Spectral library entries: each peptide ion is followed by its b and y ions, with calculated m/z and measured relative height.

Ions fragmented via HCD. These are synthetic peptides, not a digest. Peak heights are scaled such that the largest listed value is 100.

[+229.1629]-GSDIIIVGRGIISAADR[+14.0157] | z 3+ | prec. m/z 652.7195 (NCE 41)
189.135 100 y1
287.192 9 b1
304.162 2 y2
374.224 3 b2
375.199 2 y3
446.236 4 y4
486.783 1 y9(2+)
489.251 48 b3
515.294 1 y10(2+)
533.268 10 y5
564.828 1 y11(2+)
570.851 5 b9(2+)
599.361 2 b10(2+)
602.335 40 b4
621.370 2 y12(2+)
646.352 18 y6
655.903 3 b11(2+)
677.912 2 y13(2+)
712.445 3 b12(2+)
715.419 33 b5
734.454 10 y14(2+)
755.961 4 b13(2+)
759.436 2 y7
791.480 4 b14(2+)
791.967 5 y15(2+)
816.457 11 y8
826.998 1 b15(2+)
828.503 13 b6
884.512 5 b16(2+)
927.571 2 b7
984.593 2 b8

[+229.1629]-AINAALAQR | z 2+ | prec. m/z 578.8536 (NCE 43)
175.119 77 y1
301.207 71 b1
303.178 10 y2
374.215 11 y3
414.291 24 b2
487.299 9 y4
528.334 48 b3
599.371 76 b4
629.373 14 y6
670.409 100 b5
743.416 19 y7
783.493 37 b6
854.530 9 b7
856.500 20 y8

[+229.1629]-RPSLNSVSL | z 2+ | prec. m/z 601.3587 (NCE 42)
132.102 25 y1
219.134 45 y2
342.224 5 b4(2+)
386.271 20 b1
399.245 59 b5(2+)
442.761 100 b6(2+)
492.295 22 b7(2+)
535.811 14 b8(2+)
570.356 2 b3
683.440 6 b4
797.483 16 b5
816.446 1 y8
884.515 27 b6
983.584 3 b7
1070.616 1 b8

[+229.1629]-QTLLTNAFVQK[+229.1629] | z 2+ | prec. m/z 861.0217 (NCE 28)
358.229 98 b1
376.276 90 y1
459.276 65 b2
504.334 90 y2
572.361 100 b3
603.403 48 y3
685.445 84 b4
750.471 41 y4
786.492 42 b5
821.508 33 y5
900.535 29 b6
935.551 43 y6
971.572 29 b7
1036.599 65 y7
1118.641 23 b8
1149.683 34 y8
1217.709 26 b9
1262.767 13 y9
1345.768 8 b10
1363.815 25 y10

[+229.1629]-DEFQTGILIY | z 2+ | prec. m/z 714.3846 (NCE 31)
182.081 6 y1
295.165 12 y2
474.240 2 b2
621.308 9 b3
749.367 14 b4
850.414 9 b5
907.436 100 b6
1020.520 88 b7
1133.604 50 b8

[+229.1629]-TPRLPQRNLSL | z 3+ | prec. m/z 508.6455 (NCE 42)
132.102 40 y1
219.134 42 y2
292.690 90 b3(2+)
331.218 100 b1
332.218 12 y3
349.232 22 b4(2+)
397.758 5 b5(2+)
414.240 7 y7(2+)
461.787 37 b6(2+)
539.838 8 b7(2+)
584.372 3 b3
596.859 5 b8(2+)
597.359 22 y10(2+)
602.362 7 y5
653.401 3 b9(2+)
730.421 5 y6
827.473 50 y7
922.567 2 b6
940.557 12 y8

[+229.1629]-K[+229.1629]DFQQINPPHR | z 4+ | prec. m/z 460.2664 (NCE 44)
175.119 23 y1
205.119 3 y3(2+)
253.645 5 y4(2+)
294.218 3 b1(2+)
312.178 6 y2
351.731 100 b2(2+)
409.231 24 y3
425.265 47 b3(2+)
489.295 53 b4(2+)
506.283 41 y4
553.324 26 b5(2+)
620.326 12 y5
702.455 2 b2
733.410 1 y6
849.523 1 b3
977.582 2 b4

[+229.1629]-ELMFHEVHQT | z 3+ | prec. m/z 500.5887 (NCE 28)
120.066 5 y1
248.124 16 y2
359.213 6 b1
375.680 18 y6(2+)
385.183 9 y3
444.236 35 b5(2+)
449.214 6 y7(2+)
472.297 33 b2
484.251 8 y4
508.757 78 b6(2+)
558.292 60 b7(2+)
603.337 59 b3
626.821 100 b8(2+)
690.850 7 b9(2+)
750.406 53 b4
887.465 2 b5
897.421 3 y7
1016.507 7 b6
1115.576 18 b7

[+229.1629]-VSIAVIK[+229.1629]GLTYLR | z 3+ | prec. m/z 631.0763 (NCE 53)
175.119 100 y1
288.203 12 y2
329.239 58 b1
416.271 74 b2
451.266 8 y3
529.355 41 b3
552.314 5 y4
585.405 9 b7(2+)
600.392 66 b4
613.915 11 b8(2+)
665.398 2 y5
670.458 3 b9(2+)
699.460 29 b5
722.420 7 y6
812.544 6 b6
1079.677 3 y7
1192.761 2 y8
1291.830 1 y9
1362.867 2 y10

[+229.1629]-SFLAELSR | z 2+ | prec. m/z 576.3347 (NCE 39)
175.119 67 y1
262.151 8 y2
317.202 27 b1
375.235 46 y3
464.271 27 b2
504.278 6 y4
575.315 16 y5
577.355 45 b3
648.392 54 b4
688.399 15 y6
777.434 100 b5
835.467 18 y7
890.518 19 b6
977.551 13 b7

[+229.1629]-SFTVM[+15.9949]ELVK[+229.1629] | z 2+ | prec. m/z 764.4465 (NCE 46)
317.202 93 b1
359.239 4 y4(2+)
376.276 93 y1
464.271 63 b2
475.344 35 y2
565.318 100 b3
588.428 23 y3
664.387 43 b4
717.471 10 y4
811.422 3 b5
940.465 3 b6

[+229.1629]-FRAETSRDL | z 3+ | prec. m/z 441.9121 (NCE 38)
132.102 50 y1
247.129 33 y2
267.173 100 b2(2+)
367.213 67 b4(2+)
377.239 67 b1
417.737 33 b5(2+)
461.253 50 b6(2+)
490.262 50 y4
591.310 67 y5
720.352 17 y6
791.389 17 y7

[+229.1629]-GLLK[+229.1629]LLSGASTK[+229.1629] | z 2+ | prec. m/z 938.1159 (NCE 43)
287.192 75 b1
376.276 49 y1
400.276 100 b2
477.323 23 y2
513.360 75 b3
564.355 20 y3
635.393 7 y4
681.940 4 y9(2+)
692.414 15 y5
779.446 22 y6
870.618 96 b4
892.530 14 y7
983.702 35 b5
1005.614 9 y8
1096.786 17 b6
1183.818 6 b7
1240.839 4 b8
1311.876 5 b9

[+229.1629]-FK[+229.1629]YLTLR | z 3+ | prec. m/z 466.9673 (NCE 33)
175.119 100 y1
367.752 14 b2(2+)
449.284 43 b3(2+)
505.826 43 b4(2+)
511.832 14 y6(2+)
556.349 86 b5(2+)
612.891 29 b6(2+)